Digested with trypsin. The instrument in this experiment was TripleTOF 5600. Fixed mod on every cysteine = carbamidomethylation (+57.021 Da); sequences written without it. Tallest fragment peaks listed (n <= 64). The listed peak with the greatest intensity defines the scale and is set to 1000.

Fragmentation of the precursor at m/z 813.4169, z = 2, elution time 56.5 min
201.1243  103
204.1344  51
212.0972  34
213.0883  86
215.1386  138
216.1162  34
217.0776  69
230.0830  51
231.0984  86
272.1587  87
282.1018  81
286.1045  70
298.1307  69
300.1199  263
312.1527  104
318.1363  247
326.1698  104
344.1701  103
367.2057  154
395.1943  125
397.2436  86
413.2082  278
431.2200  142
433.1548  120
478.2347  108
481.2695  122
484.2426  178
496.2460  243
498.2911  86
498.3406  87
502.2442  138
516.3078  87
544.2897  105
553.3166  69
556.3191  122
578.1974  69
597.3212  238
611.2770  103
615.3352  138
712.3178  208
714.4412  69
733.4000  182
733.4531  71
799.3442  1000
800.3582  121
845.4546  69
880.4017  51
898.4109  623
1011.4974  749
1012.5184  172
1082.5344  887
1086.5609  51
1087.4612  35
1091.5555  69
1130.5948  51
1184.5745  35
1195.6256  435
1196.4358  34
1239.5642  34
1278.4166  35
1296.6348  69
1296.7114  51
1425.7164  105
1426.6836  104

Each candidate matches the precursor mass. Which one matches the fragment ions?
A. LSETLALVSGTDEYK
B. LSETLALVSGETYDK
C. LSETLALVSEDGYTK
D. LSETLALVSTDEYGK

Answer: D, LSETLALVSTDEYGK. Matches among the b and y ions: 11 for A, 11 for B, 11 for C and 15 for D.

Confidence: confident
Fragment assignments: 799.3442 = y7+, 1082.5344 = y10+, 1011.4974 = y9+, 898.4109 = y8+, 1195.6256 = y11+, 413.2082 = b4-H2O+, 496.2460 = y4+, 597.3212 = b6-H2O+, 712.3178 = y6+, 431.2200 = b4+, 615.3352 = b6+, 215.1386 = TL internal, 433.1548 = STDE internal, 478.2347 = y4-H2O+, 544.2897 = b5+, 1425.7164 = y13+, 312.1527 = b3-H2O+, 201.1243 = b2+, 611.2770 = y5+, 213.0883 = ET-H2O internal, 231.0984 = ET internal, 204.1344 = y2+, 880.4017 = y8-H2O+, 1130.5948 = b11+